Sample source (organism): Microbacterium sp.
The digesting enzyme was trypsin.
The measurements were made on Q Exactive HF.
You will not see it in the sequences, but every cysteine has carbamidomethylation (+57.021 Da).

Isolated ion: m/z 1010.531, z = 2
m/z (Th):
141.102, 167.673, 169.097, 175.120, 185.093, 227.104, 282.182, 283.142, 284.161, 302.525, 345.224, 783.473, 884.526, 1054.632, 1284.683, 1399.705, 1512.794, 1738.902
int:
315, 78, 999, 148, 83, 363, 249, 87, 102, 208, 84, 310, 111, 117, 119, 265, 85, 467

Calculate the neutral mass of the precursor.
2019.047 Da, from (m/z − 1.00728) × 2.

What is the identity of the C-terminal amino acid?
Arginine, i.e. R.

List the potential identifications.
PALPEIDDDGLTPILDAVR
Confidence in the match: 0.99
Alternatives: none found

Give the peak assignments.
141.102 a2
169.097 b2
175.120 y1
227.104 internal PE
282.182 b3
345.224 y3
783.473 y7
884.526 y8
1054.632 y10
1284.683 y12
1399.705 y13
1512.794 y14
1738.902 y16

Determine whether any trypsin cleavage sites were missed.
No, none.

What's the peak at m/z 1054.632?
The m/z 1054.632 peak is y10, meaning the last 10 residues (GLTPILDAVR), charge 1+.

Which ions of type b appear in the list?
b2 and b3.